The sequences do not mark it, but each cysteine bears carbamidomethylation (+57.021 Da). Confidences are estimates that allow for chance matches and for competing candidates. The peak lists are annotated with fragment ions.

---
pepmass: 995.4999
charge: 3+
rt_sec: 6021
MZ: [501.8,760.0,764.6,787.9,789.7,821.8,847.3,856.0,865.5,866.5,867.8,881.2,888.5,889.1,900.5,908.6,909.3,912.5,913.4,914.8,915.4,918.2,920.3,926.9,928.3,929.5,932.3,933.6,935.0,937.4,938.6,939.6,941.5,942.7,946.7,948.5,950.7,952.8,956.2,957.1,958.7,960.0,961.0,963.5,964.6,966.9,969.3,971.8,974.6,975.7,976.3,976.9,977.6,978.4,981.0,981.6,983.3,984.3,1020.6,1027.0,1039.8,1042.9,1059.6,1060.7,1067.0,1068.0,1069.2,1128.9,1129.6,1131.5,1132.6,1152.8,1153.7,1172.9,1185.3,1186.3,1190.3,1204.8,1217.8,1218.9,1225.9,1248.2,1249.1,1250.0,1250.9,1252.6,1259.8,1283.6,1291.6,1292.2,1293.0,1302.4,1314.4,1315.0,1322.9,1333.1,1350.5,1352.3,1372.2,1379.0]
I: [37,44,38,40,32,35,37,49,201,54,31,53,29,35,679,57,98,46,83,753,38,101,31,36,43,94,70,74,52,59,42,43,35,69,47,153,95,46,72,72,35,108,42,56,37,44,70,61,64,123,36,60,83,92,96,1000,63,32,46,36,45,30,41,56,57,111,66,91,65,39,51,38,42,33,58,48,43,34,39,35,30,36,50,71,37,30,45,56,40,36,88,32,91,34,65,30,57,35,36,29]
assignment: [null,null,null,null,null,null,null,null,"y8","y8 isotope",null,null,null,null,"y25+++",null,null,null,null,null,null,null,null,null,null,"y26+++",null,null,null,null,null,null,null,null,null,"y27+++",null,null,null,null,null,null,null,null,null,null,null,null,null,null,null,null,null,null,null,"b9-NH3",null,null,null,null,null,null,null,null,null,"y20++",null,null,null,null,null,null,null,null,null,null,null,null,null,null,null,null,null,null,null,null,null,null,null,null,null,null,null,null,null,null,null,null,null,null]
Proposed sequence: (carb)-VGSPPLEKFNIWGGSLSLGHPFGATGCR - unlikely, 30%
Observed mass: 2983.478 Da

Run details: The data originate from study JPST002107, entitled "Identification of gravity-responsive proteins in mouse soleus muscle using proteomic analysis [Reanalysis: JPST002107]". The origin of the sample is Mus musculus. Digestion: trypsin. What were the spectra measured on? LTQ Orbitrap Elite. Fragment m/z values are accurate only to about 0.5.